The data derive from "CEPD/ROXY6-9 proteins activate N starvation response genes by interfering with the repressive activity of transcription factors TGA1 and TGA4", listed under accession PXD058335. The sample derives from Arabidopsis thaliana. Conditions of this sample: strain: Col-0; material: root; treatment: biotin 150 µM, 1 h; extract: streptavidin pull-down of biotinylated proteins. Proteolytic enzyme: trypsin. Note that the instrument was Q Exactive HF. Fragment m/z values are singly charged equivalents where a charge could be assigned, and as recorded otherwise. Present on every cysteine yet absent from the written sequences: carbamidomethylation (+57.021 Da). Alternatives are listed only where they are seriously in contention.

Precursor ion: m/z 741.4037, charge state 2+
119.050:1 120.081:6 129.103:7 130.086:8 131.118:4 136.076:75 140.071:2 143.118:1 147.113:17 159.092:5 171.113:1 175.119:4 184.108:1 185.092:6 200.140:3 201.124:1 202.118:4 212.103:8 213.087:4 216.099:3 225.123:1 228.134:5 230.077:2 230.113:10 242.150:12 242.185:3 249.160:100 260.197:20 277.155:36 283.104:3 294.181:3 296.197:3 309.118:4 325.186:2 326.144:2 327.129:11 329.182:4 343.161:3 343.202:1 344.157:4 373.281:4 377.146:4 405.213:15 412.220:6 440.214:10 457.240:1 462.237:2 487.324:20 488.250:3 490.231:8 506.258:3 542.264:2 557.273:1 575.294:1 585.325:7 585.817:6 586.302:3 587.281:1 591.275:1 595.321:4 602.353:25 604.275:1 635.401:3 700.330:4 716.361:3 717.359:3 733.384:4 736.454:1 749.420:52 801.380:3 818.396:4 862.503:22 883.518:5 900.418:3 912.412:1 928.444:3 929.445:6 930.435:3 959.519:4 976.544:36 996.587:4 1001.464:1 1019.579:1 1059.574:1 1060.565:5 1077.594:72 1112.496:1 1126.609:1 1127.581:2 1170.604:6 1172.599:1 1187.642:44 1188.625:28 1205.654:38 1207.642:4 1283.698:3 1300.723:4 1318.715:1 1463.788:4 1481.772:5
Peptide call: YLQTNLFDNILK
Chance of being right: 0.99
Other possibilities: nothing close
Formula: C69H108N16O20
Calculated mass: 1480.7926 Da
Precursor mass error: +0.2 ppm
Explained intensity: 81%
Backbone bonds with an ion: 10 of 11
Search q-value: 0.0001
Observed mass: 1480.793 Da
Residues the ladder does not order: Y1-L2
Interpreted peaks: 147.11 y1, 260.20 y2, 373.28 y3, 487.32 y4, 602.35 y5, 749.42 y6, 862.50 y7, 976.54 y8, 1077.59 y9, 1205.65 y10, 277.16 b2, 405.21 b3, 506.26 b4, 733.38 b6, 129.10 y1-H2O, 130.09 y1-NH3, 242.19 y2-H2O, 585.33 y5-NH3, 959.52 y8-NH3, 1059.57 y9-H2O, 1060.57 y9-NH3, 1187.64 y10-H2O, 1188.63 y10-NH3, 1300.72 y11-H2O, 488.25 b4-H2O, 716.36 b6-NH3, 249.16 a2, 200.14 NL-CO internal, 202.12 QT-CO internal, 212.10 QT-H2O internal, 216.10 TN internal, 228.13 NL internal, 230.08 DN internal, 230.11 QT internal, 242.15 LQ internal, 326.14 QTN-H2O internal, 329.18 TNL internal, 343.16 DNI internal, 344.16 QTN internal, 377.15 FDN internal, 457.24 LQTN internal, 490.23 NLFD internal, 120.08 immonium F, 136.08 immonium Y